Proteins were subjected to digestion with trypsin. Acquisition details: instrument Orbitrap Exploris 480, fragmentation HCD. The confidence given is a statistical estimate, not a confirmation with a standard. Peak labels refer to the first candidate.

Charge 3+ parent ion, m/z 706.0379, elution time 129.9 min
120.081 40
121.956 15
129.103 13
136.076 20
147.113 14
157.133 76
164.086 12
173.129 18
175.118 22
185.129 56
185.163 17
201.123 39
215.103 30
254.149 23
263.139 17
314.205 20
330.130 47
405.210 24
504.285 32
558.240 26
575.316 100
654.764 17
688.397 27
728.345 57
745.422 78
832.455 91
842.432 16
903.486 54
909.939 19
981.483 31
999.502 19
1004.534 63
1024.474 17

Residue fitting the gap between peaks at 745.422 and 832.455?
The observed gap, 87.033, agrees with the residue mass of serine (S), 87.032.

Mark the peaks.
y1 (175.118), y3 (405.210), y4 (504.285), y5 (575.316), y6 (688.397), y7 (745.422), y8 (832.455), y9 (903.486), y10 (1004.534), b2 (215.103), b3 (330.130), b5 (558.240), b7 (728.345), b10 (999.502), b10-H2O (981.483), IA-CO internal (157.133), SL-CO internal (173.129), IA internal (185.129), SL internal (201.123)

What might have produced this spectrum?
  VDDLDGLIASLTASGIAVETR, 0.90

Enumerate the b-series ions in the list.
b2, b3, b5, b7 and b10.

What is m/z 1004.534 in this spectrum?
m/z 1004.534 is due to y10, that is, the last 10 residues (TASGIAVETR), charge 1+.

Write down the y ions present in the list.
y1, y3, y4, y5, y6, y7, y8, y9 and y10.

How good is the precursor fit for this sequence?
Using the theoretical m/z of 706.0426, one obtains an error of -6.6 ppm.